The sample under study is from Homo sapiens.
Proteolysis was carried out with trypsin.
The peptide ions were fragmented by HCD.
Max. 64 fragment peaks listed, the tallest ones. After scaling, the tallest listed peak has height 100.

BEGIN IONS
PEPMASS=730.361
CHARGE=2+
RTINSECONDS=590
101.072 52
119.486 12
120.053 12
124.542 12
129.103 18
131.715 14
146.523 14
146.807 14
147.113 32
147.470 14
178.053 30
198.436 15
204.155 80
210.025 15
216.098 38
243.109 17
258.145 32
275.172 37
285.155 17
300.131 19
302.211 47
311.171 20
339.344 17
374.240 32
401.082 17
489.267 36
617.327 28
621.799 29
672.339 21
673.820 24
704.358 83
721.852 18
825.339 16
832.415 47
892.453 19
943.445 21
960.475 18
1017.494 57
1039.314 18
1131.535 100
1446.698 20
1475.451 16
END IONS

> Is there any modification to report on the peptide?
The answer is no.

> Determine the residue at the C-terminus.
The residue is lysine (K).

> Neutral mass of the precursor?
By the relation M = (m/z − 1.00728) × 2, M is 1458.707 Da.

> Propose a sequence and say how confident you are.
{"ISQNGQQSQDVQK": "secure"}

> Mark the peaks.
101.072 -> immonium Q, 129.103 -> y1-H2O, 147.113 -> y1, 216.098 -> int. SQ, 243.109 -> int. QN, 258.145 -> y2-NH3, 275.172 -> y2, 300.131 -> int. QNG, 311.171 -> b3-H2O, 374.240 -> y3, 489.267 -> y4, 617.327 -> y5, 673.820 -> y12++, 704.358 -> y6, 721.852 -> precursor-NH3++, 832.415 -> y7, 943.445 -> y8-NH3, 960.475 -> y8, 1017.494 -> y9, 1131.535 -> y10

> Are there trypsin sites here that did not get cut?
None were missed.

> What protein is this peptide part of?
Period circadian protein homolog 3 (PER3, P56645), residues 1080 to 1092.

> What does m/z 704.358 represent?
m/z 704.358 corresponds to y6, i.e. the last 6 residues (SQDVQK), charge 1+.